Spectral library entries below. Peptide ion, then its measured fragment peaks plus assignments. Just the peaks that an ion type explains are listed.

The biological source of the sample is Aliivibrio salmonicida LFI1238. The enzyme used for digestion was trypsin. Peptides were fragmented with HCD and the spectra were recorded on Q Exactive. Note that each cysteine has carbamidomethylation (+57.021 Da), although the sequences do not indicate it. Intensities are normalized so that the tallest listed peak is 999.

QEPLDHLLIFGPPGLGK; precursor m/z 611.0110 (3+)
127.087(199) int. GP-CO
129.102(965) y1-H2O
130.086(245) y1-NH3
143.118(192) int. GL-CO
147.113(380) y1
155.081(286) int. GP
171.113(188) int. GL
183.149(326) int. PL-CO
186.124(230) y2-H2O
204.134(415) y2
211.144(262) int. PL
230.113(469) a2
240.098(339) b2-H2O
241.082(259) b2-NH3
258.108(275) b2
268.165(180) int. PGL
284.676(222) y6 2+
326.171(198) int. PLD
351.664(729) b6-H2O 2+
408.206(504) b7-H2O 2+
422.240(242) int. PPGLG
463.230(320) int. PLDH
464.748(270) b8-H2O 2+
471.292(432) y5
565.262(351) b5-H2O
568.346(999) y6
576.315(280) int. PLDHL
625.367(999) y7
689.399(263) int. PLDHLL
702.320(310) b6-H2O
703.306(432) b6-NH3
772.435(794) y8
816.388(513) b7-NH3
885.519(364) y9
929.472(430) b8-NH3
998.604(205) y10
Reliability: 99%

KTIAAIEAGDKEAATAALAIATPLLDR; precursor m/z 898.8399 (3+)
185.128(130) int. IA
187.144(105) int. TI-CO
211.144(100) int. PL
215.139(79) int. TI
230.150(69) b2
244.129(107) int. DK
256.165(139) int. IAA
286.176(66) int. TIA
315.166(69) int. AATA
327.202(54) int. AALA
343.234(78) b3
357.213(118) int. TIAA
369.249(57) int. IAAI
386.203(71) y3-NH3
396.260(55) b4-H2O
414.271(134) b4
467.298(65) b5-H2O
485.308(244) b5
570.397(52) a6
580.382(57) b6-H2O
596.341(103) y5-NH3
598.392(340) b6
613.367(474) y5
649.851(59) b13 2+
714.414(524) y6
727.437(153) b7
762.406(67) b16-H2O 2+
767.442(57) y7-H2O
771.414(77) b16 2+
785.451(929) y7
797.925(88) b17-H2O 2+
806.930(148) b17 2+
863.471(88) b18 2+
969.572(999) y9
1082.657(459) y10
1153.694(369) y11
1224.734(180) y12
1227.652(55) b12
1298.694(85) b13
1325.781(157) y13
1369.732(60) b14
1396.822(68) y14
1467.858(55) y15
Reliability: 99%

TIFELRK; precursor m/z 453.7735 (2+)
74.061(54) a1
84.045(41) imm(E-H2O)
84.081(349) imm(K-NH3)
86.097(512) imm(L/I)
101.108(24) imm(K)
120.081(163) imm(F)
129.102(267) y1-H2O
130.086(55) y1-NH3
147.113(86) y1
187.144(999) a2
215.139(142) b2
243.134(28) int. EL
249.123(19) int. FE-CO
277.118(18) int. FE
346.708(50) y5 2+
416.297(74) y3
545.340(22) y4
692.408(140) y5
Reliability: 98%